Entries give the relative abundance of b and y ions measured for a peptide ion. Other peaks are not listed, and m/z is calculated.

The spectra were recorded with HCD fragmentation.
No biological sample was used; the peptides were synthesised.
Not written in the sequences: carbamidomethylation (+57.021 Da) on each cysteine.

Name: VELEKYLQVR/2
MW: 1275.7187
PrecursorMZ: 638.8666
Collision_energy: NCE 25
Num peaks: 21
175.119 100 y1
229.118 480 b2
274.187 60 y2
342.202 180 b3
402.246 120 y3
403.748 90 y6^2
468.269 60 y7^2
471.245 180 b4
515.330 210 y4
524.811 999 y8^2
589.332 370 y9^2
599.340 60 b5
678.393 599 y5
762.403 80 b6
806.488 340 y6
875.487 50 b7
935.531 270 y7
1003.546 20 b8
1048.615 200 y8
1102.614 40 b9
1177.658 10 y9

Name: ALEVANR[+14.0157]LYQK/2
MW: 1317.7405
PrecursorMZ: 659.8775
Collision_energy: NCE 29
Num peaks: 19
147.113 490 y1
185.128 769 b2
275.171 390 y2
314.171 749 b3
413.239 80 b4
438.235 280 y3
503.296 320 y8^2
522.795 50 b9^2
567.817 879 y9^2
624.359 370 y10^2
721.436 80 y5
768.436 210 b7
835.478 320 y6
881.520 410 b8
906.516 999 y7
1005.584 539 y8
1044.584 759 b9
1134.627 649 y9
1172.642 500 b10

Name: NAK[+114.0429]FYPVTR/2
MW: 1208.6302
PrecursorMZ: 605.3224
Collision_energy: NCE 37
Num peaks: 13
175.119 190 y1
186.087 40 b2
276.167 50 y2
375.235 20 y3
428.225 120 b3
472.288 599 y4
512.782 30 y7^2
575.294 30 b4
635.351 529 y5
738.357 20 b5
782.420 999 y6
1024.557 170 y7
1095.595 40 y8

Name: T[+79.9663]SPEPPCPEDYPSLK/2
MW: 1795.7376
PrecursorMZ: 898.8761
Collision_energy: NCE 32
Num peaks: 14
147.113 50 y1
260.197 40 y2
444.282 150 y4
554.753 30 y9^2
603.279 50 y10^2
607.345 210 y5
651.805 999 y11^2
722.372 30 y6
948.467 160 y8
1108.498 20 y9
1205.551 120 y10
1302.604 450 y11
1431.646 100 y12
1528.699 20 y13